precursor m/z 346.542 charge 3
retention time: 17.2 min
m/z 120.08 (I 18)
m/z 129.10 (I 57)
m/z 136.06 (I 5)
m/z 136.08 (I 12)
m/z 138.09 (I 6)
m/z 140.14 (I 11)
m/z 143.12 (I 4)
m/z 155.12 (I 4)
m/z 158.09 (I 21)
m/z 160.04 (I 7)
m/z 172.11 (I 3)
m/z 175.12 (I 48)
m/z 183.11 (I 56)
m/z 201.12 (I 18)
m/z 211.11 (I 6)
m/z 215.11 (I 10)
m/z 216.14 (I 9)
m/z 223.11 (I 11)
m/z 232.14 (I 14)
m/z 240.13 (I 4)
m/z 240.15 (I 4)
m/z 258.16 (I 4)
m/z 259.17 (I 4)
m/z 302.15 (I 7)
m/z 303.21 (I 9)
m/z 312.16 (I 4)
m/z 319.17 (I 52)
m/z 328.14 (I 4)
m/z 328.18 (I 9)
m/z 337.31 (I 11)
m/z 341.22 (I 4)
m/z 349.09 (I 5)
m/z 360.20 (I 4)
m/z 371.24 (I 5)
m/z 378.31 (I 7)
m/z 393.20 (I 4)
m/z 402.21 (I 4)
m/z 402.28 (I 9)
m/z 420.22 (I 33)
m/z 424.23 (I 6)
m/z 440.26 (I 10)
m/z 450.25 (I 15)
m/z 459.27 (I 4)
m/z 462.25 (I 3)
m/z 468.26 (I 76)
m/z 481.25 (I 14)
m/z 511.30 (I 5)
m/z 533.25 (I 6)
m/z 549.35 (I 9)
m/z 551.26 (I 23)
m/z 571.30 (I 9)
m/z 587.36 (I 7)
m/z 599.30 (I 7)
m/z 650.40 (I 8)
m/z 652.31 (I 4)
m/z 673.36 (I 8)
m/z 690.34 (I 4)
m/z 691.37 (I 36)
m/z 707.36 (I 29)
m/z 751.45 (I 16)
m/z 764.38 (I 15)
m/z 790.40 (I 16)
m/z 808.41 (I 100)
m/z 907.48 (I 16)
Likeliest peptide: TGKTTFVKR
Assignment confidence: 0.90
Competing matches: none
Calculated mass: 1036.6029 Da
Protein: GTP-binding nuclear protein Ran (RAN, P62826)
Position in protein: 21-29
Protein's organism: Homo sapiens
Measured neutral mass: 1036.604 Da
What each peak is:
120.08: immonium F
158.09: y1-NH3
175.12: y1
303.21: y2
402.28: y3
549.35: y4
650.40: y5
751.45: y6
Apparently also in the isolation window: EVTRMTSGR, charge 3, m/z 346.18; its peaks: y2 232.14, y3 319.17, y4 420.22, y5 551.26, y6 707.36, y7 808.41, y8 907.48

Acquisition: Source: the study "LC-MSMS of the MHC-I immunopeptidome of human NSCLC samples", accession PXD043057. Sampled organism(s): Homo sapiens. Frozen tumor tissue homogenized in CHAPS lysis buffer; MHC I complexes immunoprecipitated with W6/32 antibody beads, acid-eluted, peptides desalted on C18 stage tips; label-free nanoLC-MS/MS (C18, positive mode) on Q Exactive HF or Orbitrap Exploris 480. Sample details: material: lung tumor tissue; clinical group: non-small cell lung carcinoma; extract: MHC class I immunoprecipitation (W6/32), eluted peptides. There was no protease digestion in this experiment.